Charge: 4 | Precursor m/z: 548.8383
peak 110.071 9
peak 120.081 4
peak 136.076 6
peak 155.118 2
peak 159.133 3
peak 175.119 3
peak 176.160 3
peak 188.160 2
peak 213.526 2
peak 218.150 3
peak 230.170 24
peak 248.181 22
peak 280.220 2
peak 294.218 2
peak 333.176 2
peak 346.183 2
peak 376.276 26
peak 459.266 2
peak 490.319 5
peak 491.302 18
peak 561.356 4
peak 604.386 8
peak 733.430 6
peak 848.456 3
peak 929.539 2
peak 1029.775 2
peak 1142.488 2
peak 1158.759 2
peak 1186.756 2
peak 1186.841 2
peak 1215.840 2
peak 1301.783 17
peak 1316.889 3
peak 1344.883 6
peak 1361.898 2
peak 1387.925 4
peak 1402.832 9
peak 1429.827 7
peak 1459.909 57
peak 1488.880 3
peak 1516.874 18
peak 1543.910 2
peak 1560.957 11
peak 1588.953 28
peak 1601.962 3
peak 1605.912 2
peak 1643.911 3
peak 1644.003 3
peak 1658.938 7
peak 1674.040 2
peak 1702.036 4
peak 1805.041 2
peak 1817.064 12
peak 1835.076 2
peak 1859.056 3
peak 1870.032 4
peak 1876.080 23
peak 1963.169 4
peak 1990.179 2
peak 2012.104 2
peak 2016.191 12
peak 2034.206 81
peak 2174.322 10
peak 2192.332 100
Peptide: (tmt)-K(tmt)LK(tmt)GTEDELDK(tmt), probability 99%
Calculated mass: 2191.3235 Da
Explained intensity: 51%
Bond coverage: 7 of 10
Neutral mass: 2191.324 Da
Residues whose order the peaks leave open: L2-T5
Annotated peaks:
2192.332 → prec
1459.909 → b7
1588.953 → b8
376.276 → y1
230.170 → intact tag
491.302 → y2
1817.064 → b10
1560.957 → a8
604.386 → y3
733.430 → y4
1344.883 → b6
1702.036 → b9
1316.889 → a6
848.456 → y5
1674.040 → a9
1029.775 → a3
1605.912 → y10
1215.840 → b5
294.218 → b1++

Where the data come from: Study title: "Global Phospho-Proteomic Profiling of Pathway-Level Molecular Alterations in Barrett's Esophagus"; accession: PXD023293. Organism of origin: Homo sapiens. Experimental condition: material: esophageal biopsy; multiplexed: Barrett's esophagus, paired adjacent normal and non-Barrett's control biopsies. The enzyme used for digestion was trypsin. MS used: Q Exactive HF-X. The peak lists were processed by MaxQuant, which moves fragments of known charge to their 1+ m/z.